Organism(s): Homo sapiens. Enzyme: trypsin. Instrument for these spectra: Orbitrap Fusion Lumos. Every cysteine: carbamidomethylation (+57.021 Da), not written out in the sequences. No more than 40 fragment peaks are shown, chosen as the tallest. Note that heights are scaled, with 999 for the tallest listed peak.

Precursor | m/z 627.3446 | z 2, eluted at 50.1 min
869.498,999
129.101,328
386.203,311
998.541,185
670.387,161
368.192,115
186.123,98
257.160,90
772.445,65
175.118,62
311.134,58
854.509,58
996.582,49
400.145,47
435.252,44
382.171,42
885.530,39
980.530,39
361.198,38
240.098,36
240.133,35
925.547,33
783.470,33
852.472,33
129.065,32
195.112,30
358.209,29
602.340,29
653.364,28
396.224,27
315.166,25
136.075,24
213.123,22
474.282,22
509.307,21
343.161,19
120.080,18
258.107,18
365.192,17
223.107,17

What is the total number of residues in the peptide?
Residues: 12.

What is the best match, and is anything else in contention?
  EQAAALPPTLSR, 99%

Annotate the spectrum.
175.118: y1 +R; 670.387: y6; 783.470: y7 +L; 854.509: y8 +A; 925.547: y9 +A; 996.582: y10 +A; 258.107: b2 +EQ; 358.209: y3-NH3; 653.364: y6-NH3; 240.098: b2-H2O; 311.134: b3-H2O; 382.171: b4-H2O
Probable co-eluting peptide: AGKEPGLQIWR, 2+, precursor 627.85. Ions: 129.065: b2; 257.160: b3; 361.198: y2; 386.203: b4; 474.282: y3; 602.340: y4; 772.445: y6; 869.498: y7; 998.541: y8